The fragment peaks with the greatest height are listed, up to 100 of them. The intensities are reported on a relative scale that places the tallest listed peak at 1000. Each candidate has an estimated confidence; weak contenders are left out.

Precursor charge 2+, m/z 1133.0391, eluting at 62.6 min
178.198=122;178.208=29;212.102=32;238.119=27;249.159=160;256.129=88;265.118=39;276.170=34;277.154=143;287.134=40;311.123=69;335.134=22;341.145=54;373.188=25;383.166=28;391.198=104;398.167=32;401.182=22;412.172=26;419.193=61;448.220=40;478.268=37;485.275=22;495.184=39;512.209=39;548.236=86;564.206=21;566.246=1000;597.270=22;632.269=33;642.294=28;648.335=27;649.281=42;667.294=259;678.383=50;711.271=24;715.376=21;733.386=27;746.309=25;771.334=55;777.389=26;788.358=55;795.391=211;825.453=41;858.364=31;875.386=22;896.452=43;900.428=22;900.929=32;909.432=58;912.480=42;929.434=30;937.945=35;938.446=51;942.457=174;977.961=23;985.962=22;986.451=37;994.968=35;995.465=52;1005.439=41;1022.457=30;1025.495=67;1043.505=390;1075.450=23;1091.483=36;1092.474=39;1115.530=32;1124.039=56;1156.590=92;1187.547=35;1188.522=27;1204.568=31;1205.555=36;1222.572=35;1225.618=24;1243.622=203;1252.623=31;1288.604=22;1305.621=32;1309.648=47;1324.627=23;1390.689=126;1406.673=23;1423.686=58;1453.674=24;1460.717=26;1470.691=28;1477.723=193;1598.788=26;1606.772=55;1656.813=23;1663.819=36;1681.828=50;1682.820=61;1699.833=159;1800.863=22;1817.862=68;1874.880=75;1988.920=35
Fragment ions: y5 at 566.246 | y9 at 1043.505 | y6 at 667.294 | y7 at 795.391 | y11 at 1243.622 | y13 at 1477.723 | y8 at 942.457 | a2 at 249.159 | b15 at 1699.833 | b2 at 277.154 | y12 at 1390.689 | b3 at 391.198 | y10 at 1156.590 | internal TPG at 256.129 | y5-H2O at 548.236 | y17 at 1874.880 | y2 at 311.123 | y16 at 1817.862 | y9-H2O at 1025.495 | b15-NH3 at 1682.820 | internal PGTY at 419.193 | y16++ at 909.432 | precursor-H2O++ at 1124.039 | y14 at 1606.772 | b7 at 788.358 | b7-NH3 at 771.334 | internal PNE at 341.145 | y18++ M+1 at 995.465 | y17++ M+1 at 938.446 | b15-H2O at 1681.828 | y6-H2O at 649.281 | b9-NH3 at 1005.439 | b4 at 448.220 | internal TY at 265.118 | y18-NH3++ at 986.451 | internal TFKT at 478.268 | b10-H2O at 1091.483 | b11-NH3 at 1205.555 | y18 at 1988.920 | y17++ at 937.945 | b11 at 1222.572 | y18++ at 994.968 | internal FK at 276.170 | b12-H2O at 1305.621 | y16-NH3++ at 900.929 | internal PN at 212.102 | internal GPNE at 398.167 | b8-NH3 at 858.364 | b11-H2O at 1204.568 | y17-NH3++ at 929.434 | b9 at 1022.457 | internal NGPN at 383.166 | b13 at 1470.691 | b6-NH3 at 642.294 | internal TPG-H2O at 238.119 | b14 at 1598.788 | y3 at 412.172 | b3-H2O at 373.188 | b13-NH3 at 1453.674 | y11-H2O at 1225.618 | y18-H2O++ at 985.962 | y16-H2O++ at 900.428 | b8 at 875.386
First choice: YLNGPNESFSITFKTPGTYE
P(correct): 99%
Modified residues: none; Formula: C104H149N23O34; Calculated mass: 2264.0637 Da; Precursor mass error: -0.0 ppm; Matched intensity: 81%; Bonds covered: 15 of 19; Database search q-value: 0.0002; Protein's organism: Physcomitrium patens

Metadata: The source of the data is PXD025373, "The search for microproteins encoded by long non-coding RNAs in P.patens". organism=Physcomitrium patens. Sample details: material: gametophore; extract: endogenous peptides. The experiment did not involve protease digestion of the sample. Acquired on Q Exactive HF with HCD.